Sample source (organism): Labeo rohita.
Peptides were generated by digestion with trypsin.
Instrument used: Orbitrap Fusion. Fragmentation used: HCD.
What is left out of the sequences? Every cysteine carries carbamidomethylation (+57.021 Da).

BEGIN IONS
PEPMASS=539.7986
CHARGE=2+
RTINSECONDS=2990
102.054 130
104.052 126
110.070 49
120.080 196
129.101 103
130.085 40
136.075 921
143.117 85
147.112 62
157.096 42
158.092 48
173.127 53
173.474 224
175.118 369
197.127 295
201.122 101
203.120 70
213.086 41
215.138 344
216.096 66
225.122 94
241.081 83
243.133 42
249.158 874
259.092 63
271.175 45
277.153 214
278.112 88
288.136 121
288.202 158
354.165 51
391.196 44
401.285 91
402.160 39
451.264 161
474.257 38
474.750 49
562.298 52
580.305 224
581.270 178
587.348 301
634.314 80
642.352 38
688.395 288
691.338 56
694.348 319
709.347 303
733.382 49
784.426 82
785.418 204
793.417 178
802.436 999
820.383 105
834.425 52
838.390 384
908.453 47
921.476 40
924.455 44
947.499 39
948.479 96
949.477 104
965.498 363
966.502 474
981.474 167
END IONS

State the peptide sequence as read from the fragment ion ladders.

Neutral mass 1077.583 Da (precursor m/z 539.7986, 2+).

y ladder, starting at 19.018 for water plus a proton, read from the C-terminus:
y1 175.118: +156.100 = R
y2 288.202: +113.084 = L/I
y3 401.285: +113.083 = L/I
y 587.348: +186.063 = possibly W, or A + D, or E + G
y 688.395: +101.047 = T
y 802.436: +114.041 = N
y 965.498: +163.062 = Y
Step from the final y ion to the whole peptide (MH+): 113.09 = L/I

b ladder, read from the N-terminal end, beginning with a proton (1.007):
b2 277.153: +276.146 = possibly L/I + Y
b3 391.196: +114.043 = N

From these steps alone: LYNT[186.063]LLR. L = Leu or Ile.

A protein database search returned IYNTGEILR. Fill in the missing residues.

Gap 186.063 -> GE (186.064)
Total: 1077.582 Da calculated, 1077.583 Da from the precursor.

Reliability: confident
Identified fragments: E immonium 102.054, Y immonium 136.075, y1-NH3+ 158.092, y1+ 175.118, internal-NT 216.096, a2+ 249.158, y2-NH3+ 271.175, b2+ 277.153, internal-YN 278.112, y2+ 288.202, b3+ 391.196, y3+ 401.285, internal-NTGE 402.160, y5+ 587.348, y6+ 688.395, y7-H2O+ 784.426, y7-NH3+ 785.418, y7+ 802.436, y8-H2O+ 947.499, y8-NH3+ 948.479, y8-NH3+ iso1 949.477, y8+ 965.498
Probably co-isolated: ELEEEYLR (2+), giving b2+ 243.133, y3+ 451.264, y4+ 580.305, y5+ 709.347, y6+ 838.390